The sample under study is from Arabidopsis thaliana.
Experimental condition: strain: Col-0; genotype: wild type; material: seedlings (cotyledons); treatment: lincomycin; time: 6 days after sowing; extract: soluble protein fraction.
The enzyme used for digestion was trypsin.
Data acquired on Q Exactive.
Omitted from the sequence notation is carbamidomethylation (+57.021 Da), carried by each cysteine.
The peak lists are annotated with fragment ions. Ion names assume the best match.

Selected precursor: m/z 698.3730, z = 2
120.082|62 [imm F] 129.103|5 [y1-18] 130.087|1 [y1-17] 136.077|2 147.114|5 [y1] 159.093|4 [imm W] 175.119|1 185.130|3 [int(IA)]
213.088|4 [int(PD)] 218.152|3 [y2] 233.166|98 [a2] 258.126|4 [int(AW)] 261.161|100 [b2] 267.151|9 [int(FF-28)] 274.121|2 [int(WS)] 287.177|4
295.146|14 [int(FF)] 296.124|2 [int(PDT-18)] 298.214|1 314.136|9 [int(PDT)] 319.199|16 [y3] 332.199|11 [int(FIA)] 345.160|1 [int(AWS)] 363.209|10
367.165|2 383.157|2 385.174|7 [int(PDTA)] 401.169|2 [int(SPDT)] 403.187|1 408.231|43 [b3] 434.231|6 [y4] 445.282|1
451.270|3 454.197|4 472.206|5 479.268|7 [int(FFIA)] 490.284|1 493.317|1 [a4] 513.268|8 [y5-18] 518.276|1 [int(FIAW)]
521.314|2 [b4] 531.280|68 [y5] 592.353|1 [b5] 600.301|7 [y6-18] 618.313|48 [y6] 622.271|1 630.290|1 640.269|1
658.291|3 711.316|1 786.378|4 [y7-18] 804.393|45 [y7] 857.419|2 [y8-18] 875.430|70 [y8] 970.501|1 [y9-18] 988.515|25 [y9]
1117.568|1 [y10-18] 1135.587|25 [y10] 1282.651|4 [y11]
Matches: {"IFFIAWSPDTAK": 0.99}
Theoretical neutral mass: 1394.7234 Da; Backbone bonds with an ion: 11 of 11; Observed mass: 1394.731 Da; Order not shown by the fragments: none